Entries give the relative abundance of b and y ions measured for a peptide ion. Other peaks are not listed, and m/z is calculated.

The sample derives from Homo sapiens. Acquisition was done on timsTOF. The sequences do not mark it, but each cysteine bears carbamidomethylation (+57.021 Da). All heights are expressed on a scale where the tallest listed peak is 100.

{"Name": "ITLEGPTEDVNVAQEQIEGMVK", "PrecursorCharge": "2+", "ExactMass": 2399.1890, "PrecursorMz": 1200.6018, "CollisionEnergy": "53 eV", "mass": [434.243, 457.266, 514.287, 563.286, 676.370, 804.428, 933.471, 956.457, 1061.530, 1132.567, 1231.635, 1444.746], "abundance": [30, 80, 40, 43, 62, 80, 40, 100, 31, 17, 40, 14], "annotation": ["y4", "b4", "b5", "y5", "y6", "y7", "y8", "b9", "y9", "y10", "y11", "y13"]}

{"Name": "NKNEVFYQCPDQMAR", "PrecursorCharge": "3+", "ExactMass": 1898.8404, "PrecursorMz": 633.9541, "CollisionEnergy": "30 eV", "mass": [366.687, 486.231, 503.216, 505.255, 512.248, 585.299, 592.264, 620.282, 717.335, 732.367, 762.333, 877.365, 895.431, 1005.424, 1023.489], "abundance": [72, 65, 100, 44, 49, 33, 82, 50, 60, 54, 48, 48, 78, 37, 41], "annotation": ["b6(2+)", "b4", "y8(2+)", "y4", "b8(2+)", "b5", "b9(2+)", "y5", "y6", "b6", "b12(2+)", "y7", "b7", "y8", "b8"]}

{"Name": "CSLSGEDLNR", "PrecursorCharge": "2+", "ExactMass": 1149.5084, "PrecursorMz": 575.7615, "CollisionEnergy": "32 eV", "mass": [248.070, 361.154, 448.186, 517.273, 703.337, 790.369, 862.361, 903.453, 990.485], "abundance": [60, 41, 53, 20, 39, 100, 48, 75, 43], "annotation": ["b2", "b3", "b4", "y4", "y6", "y7", "b8", "y8", "y9"]}